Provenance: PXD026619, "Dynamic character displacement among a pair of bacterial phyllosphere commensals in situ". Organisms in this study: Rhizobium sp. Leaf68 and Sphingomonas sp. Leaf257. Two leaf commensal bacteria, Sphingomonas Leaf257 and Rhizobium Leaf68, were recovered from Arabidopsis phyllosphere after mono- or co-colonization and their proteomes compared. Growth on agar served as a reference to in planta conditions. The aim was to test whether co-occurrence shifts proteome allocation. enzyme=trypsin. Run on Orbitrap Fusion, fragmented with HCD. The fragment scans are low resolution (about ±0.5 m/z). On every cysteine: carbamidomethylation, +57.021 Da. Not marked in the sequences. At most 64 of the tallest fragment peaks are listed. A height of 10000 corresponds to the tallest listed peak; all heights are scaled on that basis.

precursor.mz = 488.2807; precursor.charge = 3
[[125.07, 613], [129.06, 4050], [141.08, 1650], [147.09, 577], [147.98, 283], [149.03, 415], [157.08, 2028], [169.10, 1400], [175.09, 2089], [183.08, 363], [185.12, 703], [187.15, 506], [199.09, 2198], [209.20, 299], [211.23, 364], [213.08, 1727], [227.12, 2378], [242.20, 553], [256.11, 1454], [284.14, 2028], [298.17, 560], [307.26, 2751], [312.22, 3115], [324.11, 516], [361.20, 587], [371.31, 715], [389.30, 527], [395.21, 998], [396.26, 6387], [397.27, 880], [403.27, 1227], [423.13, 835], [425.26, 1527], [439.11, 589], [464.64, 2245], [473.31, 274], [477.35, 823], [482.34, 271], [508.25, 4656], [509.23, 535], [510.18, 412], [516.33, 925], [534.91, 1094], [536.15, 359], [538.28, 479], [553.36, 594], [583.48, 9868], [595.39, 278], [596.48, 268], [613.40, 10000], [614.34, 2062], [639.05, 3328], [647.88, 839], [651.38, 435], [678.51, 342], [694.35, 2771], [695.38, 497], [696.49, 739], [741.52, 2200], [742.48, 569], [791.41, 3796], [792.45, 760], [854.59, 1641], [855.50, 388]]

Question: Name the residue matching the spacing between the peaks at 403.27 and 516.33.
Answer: The residue mass of leucine or isoleucine (L/I) is 113.08, which matches the gap of 113.06.

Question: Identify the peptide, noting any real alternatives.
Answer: APEPDVLKPLLDR - 99%

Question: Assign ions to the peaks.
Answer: 613.40 [y5], 583.48 [y10++], 639.05 [y11-H2O++], 307.26 [y5++], 464.64 [y12+++], 741.52 [y6], 175.09 [y1], 614.34 [y5 M+1], 157.08 [y1-H2O], 141.08 [a2], 854.59 [y7], 169.10 [b2], 403.27 [y3], 534.91 [y9++], 395.21 [b4], 516.33 [y4], 647.88 [y11++], 477.35 [y8++], 696.49 [y12++], 371.31 [y6++], 742.48 [y6 M+1], 298.17 [b3], 855.50 [y7 M+1], 595.39 [y5-H2O]

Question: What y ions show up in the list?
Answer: y1, y3, y4, y5, y6, y7, y8, y9, y10, y11 and y12.